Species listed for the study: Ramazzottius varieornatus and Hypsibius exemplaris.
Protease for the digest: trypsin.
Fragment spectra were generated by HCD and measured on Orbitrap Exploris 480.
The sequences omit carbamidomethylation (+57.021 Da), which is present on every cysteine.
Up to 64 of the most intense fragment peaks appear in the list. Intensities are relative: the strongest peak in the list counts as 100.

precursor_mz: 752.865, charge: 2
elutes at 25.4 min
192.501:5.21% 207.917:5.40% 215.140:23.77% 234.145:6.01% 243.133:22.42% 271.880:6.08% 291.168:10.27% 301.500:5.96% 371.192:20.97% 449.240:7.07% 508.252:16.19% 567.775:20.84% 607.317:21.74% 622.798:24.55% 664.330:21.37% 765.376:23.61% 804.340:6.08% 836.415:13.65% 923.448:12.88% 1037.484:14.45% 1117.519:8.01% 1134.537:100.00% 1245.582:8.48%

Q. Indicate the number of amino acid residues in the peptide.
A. 16 amino acid residues.

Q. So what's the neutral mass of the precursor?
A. 1503.715 Da, found by subtracting 1.00728 from the m/z and multiplying the difference by 2.

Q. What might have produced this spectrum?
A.
- IEQPNSATGSASAGSK [99%]

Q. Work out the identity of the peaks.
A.
mz,ion
234.145,y2 +SK
291.168,y3 +G
449.240,y5 +SA
664.330,y8 +GSA
765.376,y9 +T
836.415,y10 +A
923.448,y11 +S
1037.484,y12 +N
1134.537,y13 +P
567.775,y13++
243.133,b2 +IE
371.192,b3 +Q
1117.519,y13-NH3
1245.582,y14-NH3
622.798,y14-H2O++
215.140,a2

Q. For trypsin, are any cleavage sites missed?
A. Missed sites: 0.

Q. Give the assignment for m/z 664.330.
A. Peak at m/z 664.330, assigned y8: the last 8 residues (GSASAGSK), charge 1+.

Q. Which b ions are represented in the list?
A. b2 and b3.